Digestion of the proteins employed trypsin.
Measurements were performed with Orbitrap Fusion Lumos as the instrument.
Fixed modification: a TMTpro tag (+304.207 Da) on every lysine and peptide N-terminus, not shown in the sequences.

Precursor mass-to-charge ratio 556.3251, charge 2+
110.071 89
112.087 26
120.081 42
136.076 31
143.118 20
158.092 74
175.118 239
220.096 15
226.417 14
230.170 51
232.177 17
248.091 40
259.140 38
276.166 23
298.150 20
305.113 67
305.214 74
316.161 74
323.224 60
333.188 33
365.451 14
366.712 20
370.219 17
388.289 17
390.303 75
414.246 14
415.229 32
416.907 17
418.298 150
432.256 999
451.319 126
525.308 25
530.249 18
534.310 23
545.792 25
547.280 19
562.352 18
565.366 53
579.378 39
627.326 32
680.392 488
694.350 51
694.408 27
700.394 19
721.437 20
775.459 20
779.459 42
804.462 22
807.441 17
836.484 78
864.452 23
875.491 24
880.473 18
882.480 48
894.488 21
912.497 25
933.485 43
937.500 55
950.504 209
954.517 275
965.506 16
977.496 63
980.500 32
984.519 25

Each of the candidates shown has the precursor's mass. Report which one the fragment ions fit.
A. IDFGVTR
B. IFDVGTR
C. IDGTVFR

B, that is, IFDVGTR.

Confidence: near certain
Fragment ions:
m/z 175.118: y1
m/z 276.166: y2
m/z 333.188: y3
m/z 432.256: y4
m/z 547.280: y5
m/z 694.350: y6
m/z 418.298: b1
m/z 565.366: b2
m/z 680.392: b3
m/z 779.459: b4
m/z 836.484: b5
m/z 158.092: y1-NH3
m/z 259.140: y2-NH3
m/z 316.161: y3-NH3
m/z 414.246: y4-H2O
m/z 415.229: y4-NH3
m/z 390.303: a1
m/z 112.087: immonium R-NH3
m/z 120.081: immonium F
m/z 305.214: cleaved tag